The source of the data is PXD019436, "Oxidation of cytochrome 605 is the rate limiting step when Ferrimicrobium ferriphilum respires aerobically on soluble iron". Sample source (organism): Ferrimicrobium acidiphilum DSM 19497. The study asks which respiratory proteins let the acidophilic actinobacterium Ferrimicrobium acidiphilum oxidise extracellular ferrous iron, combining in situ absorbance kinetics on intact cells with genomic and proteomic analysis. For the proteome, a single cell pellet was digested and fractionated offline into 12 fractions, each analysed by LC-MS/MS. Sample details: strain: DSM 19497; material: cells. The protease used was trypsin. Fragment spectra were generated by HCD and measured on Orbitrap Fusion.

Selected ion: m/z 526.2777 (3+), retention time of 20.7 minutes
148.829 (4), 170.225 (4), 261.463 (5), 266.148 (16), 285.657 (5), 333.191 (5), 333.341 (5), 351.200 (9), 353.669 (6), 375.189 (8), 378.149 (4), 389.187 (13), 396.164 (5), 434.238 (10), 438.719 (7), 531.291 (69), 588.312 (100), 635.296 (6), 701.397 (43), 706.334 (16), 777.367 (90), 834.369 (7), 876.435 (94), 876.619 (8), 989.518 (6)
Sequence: SGGGHPAAAAVIGPTTGR
ID confidence: 99%
Elemental formula: C66H109N23O22
Intensity explained: 93%
Bonds covered: 9 of 17
Source protein: Lipoprotein LpqB (FEAC_19450, A0A0D8FST7)
Location: 248-265
Precursor neutral mass: 1575.811 Da
Cleavage: one end was not made by the enzyme
What each peak is: y3 at 333.191 | y4 at 434.238 | y5 at 531.291 | y5^2 at 266.148 | y6 at 588.312 | y7 at 701.397 | y7^2 at 351.200 | b5 at 396.164 | b8 at 635.296 | b9 at 706.334 | b9^2 at 353.669 | b10 at 777.367 | b10^2 at 389.187 | b11 at 876.435 | b11^2 at 438.719 | b12 at 989.518 | y6-H2O^2 at 285.657 | b5-H2O at 378.149